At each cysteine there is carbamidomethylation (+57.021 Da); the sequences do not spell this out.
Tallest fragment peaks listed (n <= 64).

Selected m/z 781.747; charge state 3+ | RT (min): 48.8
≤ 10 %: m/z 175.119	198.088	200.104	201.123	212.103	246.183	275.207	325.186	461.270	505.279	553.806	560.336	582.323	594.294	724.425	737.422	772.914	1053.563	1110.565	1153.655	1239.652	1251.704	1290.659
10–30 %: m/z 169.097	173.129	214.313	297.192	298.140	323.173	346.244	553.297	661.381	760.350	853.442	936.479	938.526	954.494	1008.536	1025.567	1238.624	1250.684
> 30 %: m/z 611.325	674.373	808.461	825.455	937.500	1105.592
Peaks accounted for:
- 169.097: internal PA
- 173.129: internal VT-CO
- 201.123: internal VT
- 212.103: b3
- 275.207: y2
- 297.192: a4
- 298.140: internal PAE
- 325.186: b4
- 346.244: y3
- 461.270: y4
- 553.297: y10²⁺
- 560.336: y5
- 582.323: b6
- 661.381: y6
- 808.461: y7
- 853.442: b9
- 936.479: b10-H2O
- 937.500: y8
- 954.494: b10
- 1008.536: y9
- 1025.567: a11
- 1053.563: b11
- 1105.592: y10
- 1110.565: b12
- 1238.624: b13
- 1290.659: y12
Potential peptides:
1. GPGLEKDGVTVGQPAEFTVDAKK (confidence 99%)
Modifications: none | Molecular formula: C103H167N27O35 | Theoretical neutral mass: 2342.2118 Da | Matched intensity: 56% | Cleavages seen: 16 of 22 | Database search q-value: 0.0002 | Protein match: Uncharacterized protein (DPMN_118122, A0A9D4JN80) | Measured neutral mass: 2342.219 Da | Order not shown by the fragments: G1-G3, E5-K6, D7-V9

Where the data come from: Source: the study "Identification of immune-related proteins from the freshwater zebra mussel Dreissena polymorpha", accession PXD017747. The analysed material came from Dreissena polymorpha. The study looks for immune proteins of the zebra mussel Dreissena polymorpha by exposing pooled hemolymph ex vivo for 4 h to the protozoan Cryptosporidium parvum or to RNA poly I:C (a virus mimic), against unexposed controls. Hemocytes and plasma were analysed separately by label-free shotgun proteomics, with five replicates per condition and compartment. Enzyme: trypsin. Tandem mass spectra were obtained on Q Exactive HF.